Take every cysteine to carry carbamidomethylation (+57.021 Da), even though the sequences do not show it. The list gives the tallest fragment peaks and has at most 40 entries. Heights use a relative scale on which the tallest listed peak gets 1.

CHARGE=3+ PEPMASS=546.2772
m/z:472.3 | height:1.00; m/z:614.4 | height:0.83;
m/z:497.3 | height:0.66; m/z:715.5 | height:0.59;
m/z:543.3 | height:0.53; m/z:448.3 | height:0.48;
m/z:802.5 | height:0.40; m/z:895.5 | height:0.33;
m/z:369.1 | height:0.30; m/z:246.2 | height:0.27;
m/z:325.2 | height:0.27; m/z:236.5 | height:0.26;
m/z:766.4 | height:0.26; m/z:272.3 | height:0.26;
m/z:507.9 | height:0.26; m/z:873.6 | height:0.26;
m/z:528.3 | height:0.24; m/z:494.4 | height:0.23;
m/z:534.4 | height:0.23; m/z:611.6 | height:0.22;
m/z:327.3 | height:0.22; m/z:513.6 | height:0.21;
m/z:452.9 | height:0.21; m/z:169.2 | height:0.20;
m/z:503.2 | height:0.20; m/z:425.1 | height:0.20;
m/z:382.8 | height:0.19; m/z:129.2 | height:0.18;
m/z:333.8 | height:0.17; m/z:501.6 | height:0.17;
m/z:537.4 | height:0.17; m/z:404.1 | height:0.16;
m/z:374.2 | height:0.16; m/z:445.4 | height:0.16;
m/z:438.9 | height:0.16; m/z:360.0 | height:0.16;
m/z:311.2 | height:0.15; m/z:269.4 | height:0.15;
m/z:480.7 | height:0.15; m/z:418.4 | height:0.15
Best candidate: KRAS(ph)LQASTAAPEAR, 0.99
Formula: C64H114N23O25P | Mass error: +0.2 ppm | Intensity explained: 51% | Backbone bonds with an ion: 8 of 14 | Protein match: AMP deaminase 2 (AMPD2, Q01433) | Residues: 19-33 | Taxon: Homo sapiens | Order taken from the database: K1-L5, P12-E13, A14-R15
Ion assignments:
m/z:472.3 | height:1.00 | label:y(4); m/z:614.4 | height:0.83 | label:y(6);
m/z:497.3 | height:0.66 | label:unassigned; m/z:715.5 | height:0.59 | label:y(7);
m/z:543.3 | height:0.53 | label:y(5); m/z:448.3 | height:0.48 | label:unassigned;
m/z:802.5 | height:0.40 | label:y(8); m/z:895.5 | height:0.33 | label:unassigned;
m/z:369.1 | height:0.30 | label:b(7)-H3PO4++; m/z:246.2 | height:0.27 | label:y(2);
m/z:325.2 | height:0.27 | label:unassigned; m/z:236.5 | height:0.26 | label:unassigned;
m/z:766.4 | height:0.26 | label:unassigned; m/z:272.3 | height:0.26 | label:y(5)++;
m/z:507.9 | height:0.26 | label:unassigned; m/z:873.6 | height:0.26 | label:y(9);
m/z:528.3 | height:0.24 | label:unassigned; m/z:494.4 | height:0.23 | label:unassigned;
m/z:534.4 | height:0.23 | label:b(11)-H3PO4++; m/z:611.6 | height:0.22 | label:unassigned;
m/z:327.3 | height:0.22 | label:unassigned; m/z:513.6 | height:0.21 | label:prec-H3PO4+++;
m/z:452.9 | height:0.21 | label:b(8)-H2O++; m/z:169.2 | height:0.20 | label:unassigned;
m/z:503.2 | height:0.20 | label:unassigned; m/z:425.1 | height:0.20 | label:unassigned;
m/z:382.8 | height:0.19 | label:b(6)++; m/z:129.2 | height:0.18 | label:unassigned;
m/z:333.8 | height:0.17 | label:b(6)-H3PO4++; m/z:501.6 | height:0.17 | label:y(10)++;
m/z:537.4 | height:0.17 | label:unassigned; m/z:404.1 | height:0.16 | label:unassigned;
m/z:374.2 | height:0.16 | label:unassigned; m/z:445.4 | height:0.16 | label:unassigned;
m/z:438.9 | height:0.16 | label:unassigned; m/z:360.0 | height:0.16 | label:unassigned;
m/z:311.2 | height:0.15 | label:unassigned; m/z:269.4 | height:0.15 | label:unassigned;
m/z:480.7 | height:0.15 | label:unassigned; m/z:418.4 | height:0.15 | label:b(7)++

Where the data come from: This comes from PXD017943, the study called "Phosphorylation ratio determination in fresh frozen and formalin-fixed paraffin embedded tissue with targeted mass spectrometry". Material from Homo sapiens was analysed. The sample: material: fresh frozen brain tissue; clinical group: glioblastoma multiforme. The data come from Orbitrap Fusion Lumos. Fragment tolerance: 0.5 m/z.